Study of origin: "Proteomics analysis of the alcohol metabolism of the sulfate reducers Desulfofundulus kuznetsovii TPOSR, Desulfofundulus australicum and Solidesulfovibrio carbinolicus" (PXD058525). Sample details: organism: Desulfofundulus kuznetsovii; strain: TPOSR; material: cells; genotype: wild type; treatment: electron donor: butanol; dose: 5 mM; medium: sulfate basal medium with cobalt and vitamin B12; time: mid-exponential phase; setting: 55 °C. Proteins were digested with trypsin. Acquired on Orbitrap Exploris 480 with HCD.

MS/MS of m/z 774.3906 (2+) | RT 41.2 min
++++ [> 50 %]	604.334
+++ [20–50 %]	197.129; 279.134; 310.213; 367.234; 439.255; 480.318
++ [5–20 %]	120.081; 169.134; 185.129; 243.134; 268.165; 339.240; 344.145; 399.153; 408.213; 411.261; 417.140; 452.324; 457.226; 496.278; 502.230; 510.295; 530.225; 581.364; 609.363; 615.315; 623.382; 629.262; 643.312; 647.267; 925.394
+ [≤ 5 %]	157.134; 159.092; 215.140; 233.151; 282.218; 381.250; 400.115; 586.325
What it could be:
- ALEPVIPGEDTFPY: low, 55%
Neutral mass: 1546.767 Da
Fragment matches: 279.134 y2, 925.394 y8, 510.295 b5, 623.382 b6, 120.081 F immonium, 185.129 b2, 157.134 a2